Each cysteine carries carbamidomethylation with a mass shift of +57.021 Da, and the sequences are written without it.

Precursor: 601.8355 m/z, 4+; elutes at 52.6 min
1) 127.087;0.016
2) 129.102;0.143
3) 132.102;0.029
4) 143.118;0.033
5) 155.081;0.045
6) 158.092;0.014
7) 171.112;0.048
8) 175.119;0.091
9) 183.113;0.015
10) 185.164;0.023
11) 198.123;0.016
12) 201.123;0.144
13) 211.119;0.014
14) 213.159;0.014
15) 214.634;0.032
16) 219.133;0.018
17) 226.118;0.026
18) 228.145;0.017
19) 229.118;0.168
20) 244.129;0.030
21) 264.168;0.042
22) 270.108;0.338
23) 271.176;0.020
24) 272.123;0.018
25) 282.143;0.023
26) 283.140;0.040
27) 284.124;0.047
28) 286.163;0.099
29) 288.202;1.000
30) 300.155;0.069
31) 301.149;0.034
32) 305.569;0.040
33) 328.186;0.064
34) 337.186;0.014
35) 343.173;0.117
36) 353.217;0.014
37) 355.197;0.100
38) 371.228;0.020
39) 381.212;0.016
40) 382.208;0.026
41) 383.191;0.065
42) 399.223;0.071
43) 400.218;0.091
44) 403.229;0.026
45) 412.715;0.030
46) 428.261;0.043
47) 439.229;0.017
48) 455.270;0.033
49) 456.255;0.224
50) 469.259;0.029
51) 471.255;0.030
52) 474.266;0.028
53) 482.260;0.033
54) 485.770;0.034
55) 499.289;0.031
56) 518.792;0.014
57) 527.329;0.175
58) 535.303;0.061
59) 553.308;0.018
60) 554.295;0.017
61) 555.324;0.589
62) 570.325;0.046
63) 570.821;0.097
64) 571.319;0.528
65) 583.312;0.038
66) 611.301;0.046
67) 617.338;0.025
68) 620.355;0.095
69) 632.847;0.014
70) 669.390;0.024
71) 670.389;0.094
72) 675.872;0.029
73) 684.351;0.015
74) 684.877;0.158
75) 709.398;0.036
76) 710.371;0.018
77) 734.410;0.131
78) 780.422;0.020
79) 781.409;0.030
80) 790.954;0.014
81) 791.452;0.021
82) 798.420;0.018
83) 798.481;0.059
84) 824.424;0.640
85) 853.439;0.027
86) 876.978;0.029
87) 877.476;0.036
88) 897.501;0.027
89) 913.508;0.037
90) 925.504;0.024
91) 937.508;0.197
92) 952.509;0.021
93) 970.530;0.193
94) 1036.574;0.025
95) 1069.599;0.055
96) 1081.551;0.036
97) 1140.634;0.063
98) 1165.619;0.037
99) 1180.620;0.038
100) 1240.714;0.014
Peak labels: {"175.12": "y1", "288.20": "y2", "403.23": "y3", "474.27": "y4", "571.32": "y5", "286.16": "y5^2", "670.39": "y6", "798.48": "y7", "913.51": "y8", "970.53": "y9", "485.77": "y9^2", "1069.60": "y10", "535.30": "y10^2", "1140.63": "y11", "570.82": "y11^2", "620.36": "y12^2", "684.88": "y13^2", "734.41": "y14^2", "790.95": "y15^2", "876.98": "y17^2", "925.50": "y18^2", "617.34": "y18^3", "228.15": "b2", "343.17": "b3", "456.26": "b4", "555.32": "b5", "709.40": "b7", "824.42": "b8", "412.72": "b8^2", "937.51": "b9", "469.26": "b9^2", "1036.57": "b10", "518.79": "b10^2", "1165.62": "b11", "583.31": "b11^2", "632.85": "b12^2", "158.09": "y1-17", "271.18": "y2-17", "553.31": "y5-18", "554.30": "y5-17", "675.87": "y13-18^2", "211.12": "b2-17", "439.23": "b4-17", "428.26": "a4", "527.33": "a5", "127.09": "PG-28 internal", "143.12": "VA-28 internal", "155.08": "PG internal", "171.11": "VA internal", "185.16": "IV-28 internal", "201.12": "DI-28 internal", "213.16": "IV internal", "229.12": "DI internal", "244.13": "DK internal", "270.11": "PGD internal", "272.12": "VGD internal", "282.14": "EVA-18 internal", "284.12": "PAD internal", "300.16": "EVA internal", "301.15": "GDK internal", "328.19": "DIV internal", "383.19": "PGDI internal", "399.22": "VEVA internal", "400.22": "VGDK internal", "482.26": "PGDIV internal", "611.30": "PGDIVE internal", "791.45": "y15^2 13C", "877.48": "y17^2 13C"}
Match: ARDIVPGDIVEVAVGDKVPADIR [more likely than not]; else ARDIVPGDIVEVAVGDKVPADLR [less likely]
I/L variants: identical fragment masses.
Precursor neutral mass: 2403.313 Da

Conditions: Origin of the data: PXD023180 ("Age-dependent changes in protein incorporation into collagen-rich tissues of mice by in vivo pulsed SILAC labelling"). Sample: Mus musculus. Experimental condition: treatment: pulsed SILAC heavy lysine diet. Digestion of the proteins employed trypsin. Fragmentation: HCD.